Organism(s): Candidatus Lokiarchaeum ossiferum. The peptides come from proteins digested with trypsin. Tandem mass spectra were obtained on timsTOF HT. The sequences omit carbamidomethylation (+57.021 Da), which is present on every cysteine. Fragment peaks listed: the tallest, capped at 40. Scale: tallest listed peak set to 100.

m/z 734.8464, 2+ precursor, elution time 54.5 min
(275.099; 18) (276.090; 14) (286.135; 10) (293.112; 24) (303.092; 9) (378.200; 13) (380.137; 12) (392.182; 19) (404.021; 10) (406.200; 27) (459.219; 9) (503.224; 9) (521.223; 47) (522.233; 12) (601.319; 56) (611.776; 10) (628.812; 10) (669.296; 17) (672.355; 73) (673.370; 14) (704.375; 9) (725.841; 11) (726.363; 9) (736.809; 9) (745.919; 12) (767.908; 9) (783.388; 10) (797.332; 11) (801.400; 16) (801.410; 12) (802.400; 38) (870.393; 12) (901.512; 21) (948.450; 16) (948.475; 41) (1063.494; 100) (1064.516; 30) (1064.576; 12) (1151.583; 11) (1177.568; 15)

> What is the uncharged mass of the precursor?
1467.678 Da, the result of (m/z minus 1.00728) times 2.

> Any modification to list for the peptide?
Yes: acetylation on the N-terminus.

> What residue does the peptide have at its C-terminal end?
Residue: lysine (K).

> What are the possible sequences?
(ac)-SYIDFEAPDELK, 99%

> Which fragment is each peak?
1063.494 is y9+; 672.355 is y6+; 601.319 is y5+; 521.223 is b4+; 948.475 is y8+; 406.200 is b3+; 293.112 is b2+; 392.182 is YID internal; 275.099 is b2-H2O+; 801.400 is y7+; 378.200 is a3+; 725.841 is p-H2O++; 797.332 is b6+; 783.388 is y7-H2O+

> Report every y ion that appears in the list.
y5, y6, y7, y8 and y9.

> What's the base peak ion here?
Peak at m/z 1063.494, assigned y9+: the last 9 residues (DFEAPDELK), charge 1+.

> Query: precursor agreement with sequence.
Compared with the calculated m/z (734.8457), the error amounts to +0.9 ppm.

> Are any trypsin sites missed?
No, none.